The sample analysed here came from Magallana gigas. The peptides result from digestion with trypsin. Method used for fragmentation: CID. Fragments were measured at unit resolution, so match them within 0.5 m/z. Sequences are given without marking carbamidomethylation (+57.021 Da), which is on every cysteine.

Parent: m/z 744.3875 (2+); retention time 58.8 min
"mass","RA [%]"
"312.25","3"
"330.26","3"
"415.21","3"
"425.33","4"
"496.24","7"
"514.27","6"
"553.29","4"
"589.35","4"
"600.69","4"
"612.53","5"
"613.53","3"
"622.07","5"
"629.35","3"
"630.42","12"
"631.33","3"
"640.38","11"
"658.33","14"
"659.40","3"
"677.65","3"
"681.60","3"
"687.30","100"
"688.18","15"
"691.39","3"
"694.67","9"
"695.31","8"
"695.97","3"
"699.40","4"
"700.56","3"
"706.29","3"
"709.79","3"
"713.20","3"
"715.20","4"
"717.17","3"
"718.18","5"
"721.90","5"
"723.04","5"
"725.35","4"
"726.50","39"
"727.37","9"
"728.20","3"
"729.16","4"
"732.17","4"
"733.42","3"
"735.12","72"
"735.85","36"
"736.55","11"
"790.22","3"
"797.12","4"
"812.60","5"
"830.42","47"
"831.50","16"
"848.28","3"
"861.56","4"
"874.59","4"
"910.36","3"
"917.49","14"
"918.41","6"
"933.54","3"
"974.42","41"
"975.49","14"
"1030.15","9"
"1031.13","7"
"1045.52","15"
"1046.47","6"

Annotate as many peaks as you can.
mz,ion
330.26,b3
415.21,a4
496.24,b5-H2O
514.27,b5
553.29,b6-H2O
589.35,y5
630.42,y13++
640.38,b7-H2O
658.33,b7
733.42,y7
735.12,prec-H2O++
830.42,y8
831.50,y8 isotope
917.49,y9
918.41,y9 isotope
974.42,y10
975.49,y10 isotope
1045.52,y11
1046.47,y11 isotope

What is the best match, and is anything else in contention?
EVTLAGSPGSSEVVR
Est. probability: 99%
Next best: none in contention

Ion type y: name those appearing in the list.
y5, y7, y8, y9, y10, y11 and y13.

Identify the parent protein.
Conserved oligomeric Golgi complex subunit 2 (CGI_10002909, K1PZP3), residues 289 to 303 (shared; other genes: 2).

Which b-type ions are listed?
b3, b5 and b7.

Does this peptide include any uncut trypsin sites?
None were missed.